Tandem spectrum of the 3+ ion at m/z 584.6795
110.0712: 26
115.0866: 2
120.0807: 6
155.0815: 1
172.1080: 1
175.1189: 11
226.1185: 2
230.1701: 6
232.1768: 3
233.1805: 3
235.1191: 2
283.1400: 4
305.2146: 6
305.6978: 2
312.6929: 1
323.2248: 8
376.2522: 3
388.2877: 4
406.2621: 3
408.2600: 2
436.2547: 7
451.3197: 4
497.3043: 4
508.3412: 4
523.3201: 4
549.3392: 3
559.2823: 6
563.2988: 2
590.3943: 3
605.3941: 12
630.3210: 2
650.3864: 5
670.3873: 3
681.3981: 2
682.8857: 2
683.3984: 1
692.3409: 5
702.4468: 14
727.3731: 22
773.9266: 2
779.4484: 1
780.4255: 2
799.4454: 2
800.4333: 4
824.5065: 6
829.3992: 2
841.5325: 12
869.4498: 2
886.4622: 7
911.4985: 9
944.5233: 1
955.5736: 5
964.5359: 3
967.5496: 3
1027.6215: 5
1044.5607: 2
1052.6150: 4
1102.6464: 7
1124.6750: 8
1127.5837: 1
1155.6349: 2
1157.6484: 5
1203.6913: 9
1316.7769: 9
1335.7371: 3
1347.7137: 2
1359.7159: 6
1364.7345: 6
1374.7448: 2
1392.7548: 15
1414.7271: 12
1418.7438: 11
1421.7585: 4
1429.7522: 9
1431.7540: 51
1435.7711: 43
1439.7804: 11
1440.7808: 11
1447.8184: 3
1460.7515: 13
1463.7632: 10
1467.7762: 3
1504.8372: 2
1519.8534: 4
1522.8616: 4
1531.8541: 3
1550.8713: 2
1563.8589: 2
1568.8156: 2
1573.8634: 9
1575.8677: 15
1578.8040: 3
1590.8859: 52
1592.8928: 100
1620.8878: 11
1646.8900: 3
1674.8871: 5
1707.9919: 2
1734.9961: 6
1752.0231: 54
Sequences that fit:
- [TMTpro]-MLTFNPHK[TMTpro]R, 99%
Precursor error: +0.3 ppm; Explained intensity: 22%; Bond coverage: 6 of 8; Protein: Mitogen-activated protein kinase 1 (Mapk1, P63086); Order not fixed by the main ion series: P6-K8
Ion assignments: 175.1189 is y1; 841.5325 is y4; 955.5736 is y5; 1102.6464 is y6; 1203.6913 is y7; 1316.7769 is y8; 436.2547 is b1; 549.3392 is b2; 650.3864 is b3; 911.4985 is b5; 590.3943 is y2-NH3; 824.5065 is y4-NH3; 779.4484 is b4-H2O; 408.2600 is a1; 1752.0231 is precursor; 110.0712 is imm(H); 120.0807 is imm(F); 305.2146 is whole tag

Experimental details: Material from Rattus norvegicus was analysed. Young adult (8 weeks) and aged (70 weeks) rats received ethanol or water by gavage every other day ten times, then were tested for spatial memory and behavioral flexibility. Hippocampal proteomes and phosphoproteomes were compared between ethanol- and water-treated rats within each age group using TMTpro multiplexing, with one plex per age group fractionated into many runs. Conditions of this sample: material: hippocampus; time: aged (70 weeks old at start); tmt mix: ethanol gavage and water gavage rats; fraction: 2. Proteolysis: trypsin. Run on Q Exactive HF.